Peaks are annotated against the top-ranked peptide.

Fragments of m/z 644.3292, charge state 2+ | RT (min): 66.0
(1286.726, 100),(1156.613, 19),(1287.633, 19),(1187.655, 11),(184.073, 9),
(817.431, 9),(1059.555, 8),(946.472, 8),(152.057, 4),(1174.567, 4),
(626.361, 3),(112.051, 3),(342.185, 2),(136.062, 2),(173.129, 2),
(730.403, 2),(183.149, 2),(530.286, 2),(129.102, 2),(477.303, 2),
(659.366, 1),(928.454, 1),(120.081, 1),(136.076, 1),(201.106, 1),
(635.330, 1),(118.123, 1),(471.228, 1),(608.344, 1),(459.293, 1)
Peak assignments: 136.08 -> Imm-Y; 201.11 -> a2; 342.19 -> b3; 471.23 -> b4; 530.29 -> y9++; 635.33 -> precursor-H2O++; 659.37 -> y5; 730.40 -> y6; 817.43 -> y7; 928.45 -> y8-H2O; 946.47 -> y8; 1059.56 -> y9; 1156.61 -> y10
Suggested sequence: MPLESAYRHAL
Posterior probability: 0.99
Mods: none; Formula: C57H90N16O16S; Calculated monoisotopic mass: 1286.6441 Da; Precursor error: -0.2 ppm; Matched intensity: 25%; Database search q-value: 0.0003; From protein: Cartilage-associated protein (CRTAP, O75718); Protein's organism: Homo sapiens; Precursor neutral mass: 1286.644 Da; Order not shown by the fragments: Y7-L11

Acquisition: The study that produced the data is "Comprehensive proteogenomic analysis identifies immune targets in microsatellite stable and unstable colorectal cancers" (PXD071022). Species of origin: Homo sapiens. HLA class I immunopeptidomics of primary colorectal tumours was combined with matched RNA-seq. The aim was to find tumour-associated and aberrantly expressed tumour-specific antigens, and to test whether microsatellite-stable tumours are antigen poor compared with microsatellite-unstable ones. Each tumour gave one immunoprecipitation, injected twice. Sample conditions: material: primary tumor tissue (rectum); clinical group: rectum adenocarcinoma; extract: HLA class I peptides (W6/32 immunoprecipitation). Protease digestion: not performed. Mass spectrometer used: Orbitrap Ascend.